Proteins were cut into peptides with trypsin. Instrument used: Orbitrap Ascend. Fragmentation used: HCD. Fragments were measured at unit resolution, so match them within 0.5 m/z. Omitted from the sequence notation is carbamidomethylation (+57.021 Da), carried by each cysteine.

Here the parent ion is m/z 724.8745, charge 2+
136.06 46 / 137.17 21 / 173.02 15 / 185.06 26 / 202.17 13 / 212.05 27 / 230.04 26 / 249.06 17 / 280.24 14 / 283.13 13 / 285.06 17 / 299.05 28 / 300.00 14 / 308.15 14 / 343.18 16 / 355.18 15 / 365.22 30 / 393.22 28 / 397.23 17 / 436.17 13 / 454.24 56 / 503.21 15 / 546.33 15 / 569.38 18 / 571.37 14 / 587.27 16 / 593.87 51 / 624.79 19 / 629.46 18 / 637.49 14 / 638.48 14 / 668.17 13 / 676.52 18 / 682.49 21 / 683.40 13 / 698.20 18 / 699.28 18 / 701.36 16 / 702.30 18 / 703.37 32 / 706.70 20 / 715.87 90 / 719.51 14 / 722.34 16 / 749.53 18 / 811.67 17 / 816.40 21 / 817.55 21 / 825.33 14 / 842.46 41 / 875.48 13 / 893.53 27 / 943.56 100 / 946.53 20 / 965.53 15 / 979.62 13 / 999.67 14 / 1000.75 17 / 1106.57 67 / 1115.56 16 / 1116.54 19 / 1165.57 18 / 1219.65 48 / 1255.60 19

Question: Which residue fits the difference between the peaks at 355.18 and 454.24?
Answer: The gap amounts to 99.06; the matching residue is valine (V) at residue mass 99.07.

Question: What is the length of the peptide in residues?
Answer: 12 amino acid residues.

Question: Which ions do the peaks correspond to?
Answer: 136.06 -> Y immonium; 185.06 -> y1; 202.17 -> a2; 212.05 -> b2-18; 230.04 -> b2; 280.24 -> y2-18; 343.18 -> b3; 355.18 -> y3; 454.24 -> y4; 569.38 -> y5; 682.49 -> y6; 715.87 -> p-18(2+); 825.33 -> y7-17; 842.46 -> y7; 943.56 -> y8; 1106.57 -> y9; 1219.65 -> y10

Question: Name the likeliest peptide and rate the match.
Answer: QTLYTCLDVGLR(+10.01)
Match probability: 0.99
Next best: none

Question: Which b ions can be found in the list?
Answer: b2 and b3.

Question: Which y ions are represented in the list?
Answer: y1, y3, y4, y5, y6, y7, y8, y9 and y10.

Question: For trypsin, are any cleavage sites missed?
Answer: It has none.